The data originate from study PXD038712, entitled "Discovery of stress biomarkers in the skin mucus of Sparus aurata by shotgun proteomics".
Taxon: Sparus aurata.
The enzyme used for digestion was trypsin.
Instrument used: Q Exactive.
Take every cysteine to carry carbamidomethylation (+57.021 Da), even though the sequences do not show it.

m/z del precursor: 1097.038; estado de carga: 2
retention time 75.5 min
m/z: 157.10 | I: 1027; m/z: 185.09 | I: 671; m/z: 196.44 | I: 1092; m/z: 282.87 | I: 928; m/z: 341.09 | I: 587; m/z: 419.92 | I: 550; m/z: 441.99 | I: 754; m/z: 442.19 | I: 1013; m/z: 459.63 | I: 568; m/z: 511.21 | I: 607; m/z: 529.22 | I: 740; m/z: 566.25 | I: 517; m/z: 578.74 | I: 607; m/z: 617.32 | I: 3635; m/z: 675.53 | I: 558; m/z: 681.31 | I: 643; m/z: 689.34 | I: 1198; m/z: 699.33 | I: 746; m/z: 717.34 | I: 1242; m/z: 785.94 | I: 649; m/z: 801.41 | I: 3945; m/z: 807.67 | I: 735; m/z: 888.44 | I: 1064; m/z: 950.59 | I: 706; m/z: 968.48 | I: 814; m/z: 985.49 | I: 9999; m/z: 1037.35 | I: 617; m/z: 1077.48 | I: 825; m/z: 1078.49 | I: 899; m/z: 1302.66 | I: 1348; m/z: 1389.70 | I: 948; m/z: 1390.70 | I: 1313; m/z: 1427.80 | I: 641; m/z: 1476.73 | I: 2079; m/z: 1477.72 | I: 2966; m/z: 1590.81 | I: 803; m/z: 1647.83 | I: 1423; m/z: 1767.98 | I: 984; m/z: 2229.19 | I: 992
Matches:
1. SPSSTSGLSSGFLPSPSPSQSAK, probability 90%
Modified residues: none; Molecular formula: C93H149N25O36; Share of listed intensity explained: 68%; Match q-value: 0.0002; From protein: Coronin (CORO7, A0A671Y994); Position in protein: 443-465; Organism: Sparus aurata
Ions assigned:
m/z: 157.10 | I: 1027 | assignment: a2; m/z: 185.09 | I: 671 | assignment: b2; m/z: 196.44 | I: 1092 | assignment: n/a; m/z: 282.87 | I: 928 | assignment: n/a; m/z: 341.09 | I: 587 | assignment: n/a; m/z: 419.92 | I: 550 | assignment: n/a; m/z: 441.99 | I: 754 | assignment: n/a; m/z: 442.19 | I: 1013 | assignment: b5-H2O; m/z: 459.63 | I: 568 | assignment: n/a; m/z: 511.21 | I: 607 | assignment: n/a; m/z: 529.22 | I: 740 | assignment: b6-H2O; m/z: 566.25 | I: 517 | assignment: n/a; m/z: 578.74 | I: 607 | assignment: n/a; m/z: 617.32 | I: 3635 | assignment: y6; m/z: 675.53 | I: 558 | assignment: n/a; m/z: 681.31 | I: 643 | assignment: n/a; m/z: 689.34 | I: 1198 | assignment: a8; m/z: 699.33 | I: 746 | assignment: b8-H2O; m/z: 717.34 | I: 1242 | assignment: b8; m/z: 785.94 | I: 649 | assignment: n/a; m/z: 801.41 | I: 3945 | assignment: y8; m/z: 807.67 | I: 735 | assignment: n/a; m/z: 888.44 | I: 1064 | assignment: y9; m/z: 950.59 | I: 706 | assignment: n/a; m/z: 968.48 | I: 814 | assignment: n/a; m/z: 985.49 | I: 9999 | assignment: y10; m/z: 1037.35 | I: 617 | assignment: n/a; m/z: 1077.48 | I: 825 | assignment: b12-H2O; m/z: 1078.49 | I: 899 | assignment: n/a; m/z: 1302.66 | I: 1348 | assignment: y13; m/z: 1389.70 | I: 948 | assignment: y14; m/z: 1390.70 | I: 1313 | assignment: y14 isotope; m/z: 1427.80 | I: 641 | assignment: n/a; m/z: 1476.73 | I: 2079 | assignment: y15; m/z: 1477.72 | I: 2966 | assignment: y15 isotope; m/z: 1590.81 | I: 803 | assignment: n/a; m/z: 1647.83 | I: 1423 | assignment: n/a; m/z: 1767.98 | I: 984 | assignment: n/a; m/z: 2229.19 | I: 992 | assignment: n/a